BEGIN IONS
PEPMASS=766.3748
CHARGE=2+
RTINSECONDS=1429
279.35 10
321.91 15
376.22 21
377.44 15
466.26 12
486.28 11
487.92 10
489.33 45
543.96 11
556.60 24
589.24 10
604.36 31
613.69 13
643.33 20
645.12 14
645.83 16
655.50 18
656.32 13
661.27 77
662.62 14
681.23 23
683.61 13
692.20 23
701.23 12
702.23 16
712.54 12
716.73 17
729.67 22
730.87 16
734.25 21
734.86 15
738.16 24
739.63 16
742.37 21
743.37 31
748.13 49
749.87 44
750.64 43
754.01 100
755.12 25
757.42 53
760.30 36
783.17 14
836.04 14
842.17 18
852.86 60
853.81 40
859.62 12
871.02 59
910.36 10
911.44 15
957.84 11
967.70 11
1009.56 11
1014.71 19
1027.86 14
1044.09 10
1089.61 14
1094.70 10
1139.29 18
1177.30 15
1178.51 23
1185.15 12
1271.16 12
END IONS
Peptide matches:
#1 ELSDNNVVGDINSR: 0.99
PTMs: none; Formula: C61H102N20O26; Share of listed intensity explained: 24%; Backbone bonds with an ion: 6 of 13; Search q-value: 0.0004; Protein: DNA-binding transcriptional regulator LsrR (DeoR family) (C8U37_11149, A0A2T5IJE7); Protein positions: 231-244; Taxon: Trichococcus patagoniensis; Observed mass: 1530.735 Da
Labelled peaks: y3 376.22, y4 489.33, y5 604.36, y6-H2O 643.33, a6 or y12²⁺ 645.12, y6 661.27, y7-H2O 742.37, precursor-H2O²⁺ 757.42, y7 760.30, y8 859.62, b9-H2O 910.36, b9-NH3 911.44

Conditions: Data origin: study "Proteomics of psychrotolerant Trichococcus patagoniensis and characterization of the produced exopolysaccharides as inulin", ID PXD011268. Species sampled: Trichococcus patagoniensis. The sample: strain: DSM 18806T; material: cells; treatment: growth at 0 °C; extract: French press lysate, in-gel tryptic digest; fraction: gel slice c. The digest was prepared with trypsin. Recorded with CID fragmentation (instrument: LTQ Orbitrap). Fragment m/z values are accurate only to about 0.5.